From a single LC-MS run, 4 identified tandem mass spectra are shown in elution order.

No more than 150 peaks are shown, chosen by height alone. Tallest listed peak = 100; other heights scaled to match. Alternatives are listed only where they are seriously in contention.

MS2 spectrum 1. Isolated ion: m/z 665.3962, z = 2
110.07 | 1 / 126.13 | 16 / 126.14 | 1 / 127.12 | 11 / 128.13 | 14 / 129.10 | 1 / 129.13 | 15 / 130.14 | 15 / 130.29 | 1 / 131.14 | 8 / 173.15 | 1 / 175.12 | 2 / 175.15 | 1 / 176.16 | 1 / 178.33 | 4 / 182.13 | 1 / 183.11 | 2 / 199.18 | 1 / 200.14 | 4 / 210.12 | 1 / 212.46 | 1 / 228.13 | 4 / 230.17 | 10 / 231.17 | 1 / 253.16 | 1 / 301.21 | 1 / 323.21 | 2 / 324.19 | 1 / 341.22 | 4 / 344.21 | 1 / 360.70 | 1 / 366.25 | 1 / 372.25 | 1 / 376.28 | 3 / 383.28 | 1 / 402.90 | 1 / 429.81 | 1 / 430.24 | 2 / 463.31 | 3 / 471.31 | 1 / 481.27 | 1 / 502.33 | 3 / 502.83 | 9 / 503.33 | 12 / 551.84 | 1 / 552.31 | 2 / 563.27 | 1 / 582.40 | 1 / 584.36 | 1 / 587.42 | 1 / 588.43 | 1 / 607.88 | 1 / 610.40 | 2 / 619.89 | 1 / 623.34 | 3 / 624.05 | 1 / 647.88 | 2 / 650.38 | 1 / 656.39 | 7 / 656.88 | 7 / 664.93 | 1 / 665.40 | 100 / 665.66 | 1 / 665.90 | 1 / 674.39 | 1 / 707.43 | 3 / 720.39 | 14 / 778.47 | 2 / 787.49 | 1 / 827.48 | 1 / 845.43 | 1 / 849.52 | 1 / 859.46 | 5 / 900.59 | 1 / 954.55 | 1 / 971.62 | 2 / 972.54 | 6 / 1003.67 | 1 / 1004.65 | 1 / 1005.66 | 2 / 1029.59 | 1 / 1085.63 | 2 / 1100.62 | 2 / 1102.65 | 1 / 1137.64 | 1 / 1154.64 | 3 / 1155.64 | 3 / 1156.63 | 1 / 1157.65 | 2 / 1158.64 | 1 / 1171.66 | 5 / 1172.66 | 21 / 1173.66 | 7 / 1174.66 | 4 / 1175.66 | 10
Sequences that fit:
  QVLIRPC(cam)SK(tmt) [very strong, 99%]
Peak identities:
  665.40 parent++
  126.13 reporter ion
  129.13 reporter ion
  130.14 reporter ion
  720.39 y4
  128.13 reporter ion
  127.12 reporter ion
  230.17 whole tag
  131.14 reporter ion
  656.88 parent-NH3++
  656.39 parent-H2O++
  859.46 y5-NH3
  228.13 b2
  200.14 a2
  341.22 b3
  376.28 y1
  623.34 y3
  463.31 y2
  610.40 b5
  430.24 y5-NH3++
  1085.63 y7-NH3
  323.21 b3-H2O
  665.90 parent++ isotope
  360.70 y4++
  210.12 b2-H2O
  324.19 b3-NH3
  231.17 whole tag isotope
  383.28 internal LIR
  551.84 y7++

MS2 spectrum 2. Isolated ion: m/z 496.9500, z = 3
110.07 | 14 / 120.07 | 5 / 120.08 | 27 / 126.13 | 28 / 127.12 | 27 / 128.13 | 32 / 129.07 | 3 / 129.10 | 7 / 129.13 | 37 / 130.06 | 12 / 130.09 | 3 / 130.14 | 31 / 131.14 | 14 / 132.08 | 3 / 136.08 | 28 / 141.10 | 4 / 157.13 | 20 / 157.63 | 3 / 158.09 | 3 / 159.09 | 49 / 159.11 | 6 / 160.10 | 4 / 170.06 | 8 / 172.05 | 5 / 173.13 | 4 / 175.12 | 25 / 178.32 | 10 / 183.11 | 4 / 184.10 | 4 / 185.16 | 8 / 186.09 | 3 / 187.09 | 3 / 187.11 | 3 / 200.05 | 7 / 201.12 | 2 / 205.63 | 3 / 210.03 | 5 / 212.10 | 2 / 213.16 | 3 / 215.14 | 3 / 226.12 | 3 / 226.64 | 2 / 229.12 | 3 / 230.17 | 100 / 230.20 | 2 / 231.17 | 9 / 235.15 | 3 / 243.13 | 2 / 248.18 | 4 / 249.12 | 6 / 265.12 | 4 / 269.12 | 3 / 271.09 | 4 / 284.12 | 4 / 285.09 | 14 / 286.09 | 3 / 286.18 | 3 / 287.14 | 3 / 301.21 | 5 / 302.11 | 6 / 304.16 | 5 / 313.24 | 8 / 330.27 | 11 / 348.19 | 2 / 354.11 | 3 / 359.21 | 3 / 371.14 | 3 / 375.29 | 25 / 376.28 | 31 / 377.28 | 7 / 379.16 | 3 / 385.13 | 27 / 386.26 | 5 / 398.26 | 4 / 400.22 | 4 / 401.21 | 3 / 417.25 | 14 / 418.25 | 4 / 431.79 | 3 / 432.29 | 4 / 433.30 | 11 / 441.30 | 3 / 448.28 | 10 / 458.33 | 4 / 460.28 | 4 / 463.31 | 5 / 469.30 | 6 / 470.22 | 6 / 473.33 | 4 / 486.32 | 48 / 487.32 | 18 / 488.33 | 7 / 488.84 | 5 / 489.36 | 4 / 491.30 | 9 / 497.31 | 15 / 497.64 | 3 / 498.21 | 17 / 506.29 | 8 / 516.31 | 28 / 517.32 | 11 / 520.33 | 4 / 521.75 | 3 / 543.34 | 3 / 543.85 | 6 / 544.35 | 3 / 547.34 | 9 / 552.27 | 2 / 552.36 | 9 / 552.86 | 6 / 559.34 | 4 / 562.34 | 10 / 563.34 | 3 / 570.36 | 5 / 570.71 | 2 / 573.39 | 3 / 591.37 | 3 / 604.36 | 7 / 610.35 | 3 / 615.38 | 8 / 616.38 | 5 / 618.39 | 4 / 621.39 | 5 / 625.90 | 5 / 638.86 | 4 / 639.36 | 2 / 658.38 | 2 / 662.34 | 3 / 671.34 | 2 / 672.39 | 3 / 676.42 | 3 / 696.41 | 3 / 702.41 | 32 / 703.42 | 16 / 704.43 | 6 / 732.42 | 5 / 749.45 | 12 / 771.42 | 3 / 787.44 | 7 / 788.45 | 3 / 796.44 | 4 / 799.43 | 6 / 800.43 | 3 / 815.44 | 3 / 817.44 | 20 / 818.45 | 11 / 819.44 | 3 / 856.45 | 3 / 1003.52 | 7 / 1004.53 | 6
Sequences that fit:
  K(tmt)QWDSVVLER [very strong, 98%]
Peak identities:
  230.17 whole tag
  159.09 immonium W
  486.32 b2
  129.13 reporter ion
  702.41 y6
  128.13 reporter ion
  130.14 reporter ion
  516.31 y4
  126.13 reporter ion
  127.12 reporter ion
  175.12 y1
  817.44 y7
  703.42 y6 isotope
  131.14 reporter ion
  417.25 y3
  818.45 y7 isotope
  517.32 y4 isotope
  330.27 a1
  231.17 whole tag isotope
  615.38 y5
  787.44 b4
  1003.52 y8
  469.30 b2-NH3
  704.43 y6 2nd isotope
  1004.53 y8 isotope
  799.43 y7-H2O
  616.38 y5 isotope
  304.16 y2
  400.22 y3-NH3
  458.33 a2
  160.10 immonium W isotope
  418.25 y3 isotope
  287.14 y2-NH3
  856.45 b5-H2O
  800.43 y7-H2O isotope
  158.09 y1-NH3
  819.44 y7 2nd isotope
  788.45 b4 isotope
  286.18 internal SVV
  235.15 b2-NH3++

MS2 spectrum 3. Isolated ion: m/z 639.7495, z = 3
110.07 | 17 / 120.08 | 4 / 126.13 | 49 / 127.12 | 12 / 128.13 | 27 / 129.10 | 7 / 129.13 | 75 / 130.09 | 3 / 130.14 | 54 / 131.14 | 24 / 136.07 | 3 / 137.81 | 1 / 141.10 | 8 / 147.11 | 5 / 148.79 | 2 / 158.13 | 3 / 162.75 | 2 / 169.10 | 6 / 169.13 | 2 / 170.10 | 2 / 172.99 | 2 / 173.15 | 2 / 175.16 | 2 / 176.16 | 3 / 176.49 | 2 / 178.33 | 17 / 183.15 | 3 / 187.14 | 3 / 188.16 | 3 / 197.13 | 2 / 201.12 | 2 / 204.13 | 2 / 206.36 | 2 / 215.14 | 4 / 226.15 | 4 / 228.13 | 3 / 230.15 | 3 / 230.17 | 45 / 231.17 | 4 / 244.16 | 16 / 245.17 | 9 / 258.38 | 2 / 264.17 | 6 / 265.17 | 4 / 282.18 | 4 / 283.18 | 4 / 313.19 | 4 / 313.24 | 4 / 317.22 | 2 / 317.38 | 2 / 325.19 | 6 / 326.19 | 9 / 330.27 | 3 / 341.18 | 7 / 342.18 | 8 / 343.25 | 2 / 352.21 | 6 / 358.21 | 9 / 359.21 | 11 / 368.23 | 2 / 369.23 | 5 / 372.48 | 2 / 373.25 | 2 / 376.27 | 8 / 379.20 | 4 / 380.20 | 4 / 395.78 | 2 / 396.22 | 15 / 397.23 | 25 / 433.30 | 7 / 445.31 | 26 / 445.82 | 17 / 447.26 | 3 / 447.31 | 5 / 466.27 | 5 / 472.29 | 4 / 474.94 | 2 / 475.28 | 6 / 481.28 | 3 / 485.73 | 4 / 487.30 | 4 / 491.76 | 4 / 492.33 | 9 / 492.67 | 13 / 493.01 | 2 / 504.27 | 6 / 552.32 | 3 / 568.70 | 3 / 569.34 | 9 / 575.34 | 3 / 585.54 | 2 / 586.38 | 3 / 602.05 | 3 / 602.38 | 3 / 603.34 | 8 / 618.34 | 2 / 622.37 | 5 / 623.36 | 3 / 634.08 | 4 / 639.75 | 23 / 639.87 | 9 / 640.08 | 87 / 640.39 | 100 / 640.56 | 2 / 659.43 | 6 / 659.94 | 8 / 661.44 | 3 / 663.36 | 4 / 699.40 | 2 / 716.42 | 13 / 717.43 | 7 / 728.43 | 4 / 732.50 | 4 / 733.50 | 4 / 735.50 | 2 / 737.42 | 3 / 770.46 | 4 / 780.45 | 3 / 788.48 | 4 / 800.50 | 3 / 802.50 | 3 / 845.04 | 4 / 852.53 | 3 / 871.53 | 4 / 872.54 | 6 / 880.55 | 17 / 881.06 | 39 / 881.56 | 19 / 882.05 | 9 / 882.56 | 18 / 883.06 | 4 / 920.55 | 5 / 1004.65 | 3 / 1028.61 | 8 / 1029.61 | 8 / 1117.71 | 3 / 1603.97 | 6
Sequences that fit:
  LTLDK(tmt)LDVK(tmt)GK(tmt) [strong, 90%]
Peak identities:
  129.13 reporter ion
  130.14 reporter ion
  126.13 reporter ion
  230.17 whole tag
  128.13 reporter ion
  445.31 y4++
  131.14 reporter ion
  639.75 parent+++
  445.82 y4++ isotope
  127.12 reporter ion
  1028.61 b7
  376.27 y1
  1029.61 b7 isotope
  433.30 y2
  231.17 whole tag isotope
  634.08 parent-NH3+++
  215.14 b2
  1004.65 y5
  187.14 a2
  800.50 b5
  197.13 b2-H2O
  395.78 y3++

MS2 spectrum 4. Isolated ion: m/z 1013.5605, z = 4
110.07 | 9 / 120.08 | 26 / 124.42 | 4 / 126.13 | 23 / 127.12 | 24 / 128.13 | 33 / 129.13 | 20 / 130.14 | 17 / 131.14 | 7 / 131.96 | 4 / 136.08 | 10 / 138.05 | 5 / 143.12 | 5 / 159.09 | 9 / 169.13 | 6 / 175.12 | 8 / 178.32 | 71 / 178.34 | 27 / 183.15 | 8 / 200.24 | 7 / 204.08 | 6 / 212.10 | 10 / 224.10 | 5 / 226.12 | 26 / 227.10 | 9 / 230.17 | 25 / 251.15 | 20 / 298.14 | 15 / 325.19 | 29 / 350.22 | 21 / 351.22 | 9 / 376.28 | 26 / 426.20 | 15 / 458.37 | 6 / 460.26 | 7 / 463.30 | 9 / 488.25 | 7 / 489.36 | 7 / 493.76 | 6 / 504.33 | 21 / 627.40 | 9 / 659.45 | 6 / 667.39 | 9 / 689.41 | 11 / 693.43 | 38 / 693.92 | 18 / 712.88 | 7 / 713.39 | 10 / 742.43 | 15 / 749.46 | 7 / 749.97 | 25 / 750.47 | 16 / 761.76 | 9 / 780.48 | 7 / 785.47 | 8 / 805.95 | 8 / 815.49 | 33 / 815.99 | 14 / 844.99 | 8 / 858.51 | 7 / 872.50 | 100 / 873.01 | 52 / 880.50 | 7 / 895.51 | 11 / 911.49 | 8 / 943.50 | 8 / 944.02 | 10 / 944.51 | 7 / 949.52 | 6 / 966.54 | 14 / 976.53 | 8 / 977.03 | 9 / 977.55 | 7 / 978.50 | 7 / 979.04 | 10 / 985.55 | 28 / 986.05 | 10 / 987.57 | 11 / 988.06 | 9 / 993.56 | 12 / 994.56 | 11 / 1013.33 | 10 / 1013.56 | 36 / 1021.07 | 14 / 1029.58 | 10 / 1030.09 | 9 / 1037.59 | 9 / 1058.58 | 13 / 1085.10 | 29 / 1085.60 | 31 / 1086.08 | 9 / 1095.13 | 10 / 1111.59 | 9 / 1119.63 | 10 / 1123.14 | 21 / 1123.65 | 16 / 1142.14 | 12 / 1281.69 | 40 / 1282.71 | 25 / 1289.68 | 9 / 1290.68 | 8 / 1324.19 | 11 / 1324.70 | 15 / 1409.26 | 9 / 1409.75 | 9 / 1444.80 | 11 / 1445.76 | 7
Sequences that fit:
  (tmt)-GVAEK(tmt)TVLELMNPEAQLPQVYPFAADLYQK(tmt) picked at isotope +1 [very strong, 99%]
Peak identities:
  872.50 b12++
  873.01 b12++ isotope
  1281.69 y9
  693.43 b9++
  815.49 b11++
  128.13 reporter ion
  1085.60 b16++ isotope
  1085.10 b16++
  325.19 internal PQV
  985.55 b14++
  226.12 internal PQ
  376.28 y1
  120.08 immonium F
  230.17 whole tag
  749.97 b10++
  127.12 reporter ion
  126.13 reporter ion
  504.33 y2
  129.13 reporter ion
  693.92 b9++ isotope
  130.14 reporter ion
  750.47 b10++ isotope
  1324.70 y21-H2O++ isotope
  298.14 internal PEA
  426.20 internal PEAQ
  1021.07 b15++
  966.54 y6
  815.99 b11++ isotope
  1324.19 y21-H2O++
  895.51 y5
  986.05 b14++ isotope
  212.10 internal NP
  136.08 immonium Y
  977.03 b14-H2O++ isotope
  667.39 y3
  1037.59 y7
  463.30 b5-H2O++
  227.10 internal PE
  976.53 b14-H2O++
  1445.76 y23-NH3++
  780.48 y4
  488.25 internal PQVY
  131.14 reporter ion
  949.52 y6-NH3

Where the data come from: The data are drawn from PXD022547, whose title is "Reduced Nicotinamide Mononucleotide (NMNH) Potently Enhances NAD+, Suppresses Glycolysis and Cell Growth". The sample is from Homo sapiens. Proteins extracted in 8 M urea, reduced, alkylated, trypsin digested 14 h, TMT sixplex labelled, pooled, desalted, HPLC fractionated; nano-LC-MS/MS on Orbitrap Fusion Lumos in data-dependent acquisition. Sample conditions: material: cultured cells. Digestion of the proteins employed trypsin. Setup: Orbitrap Fusion Lumos, HCD.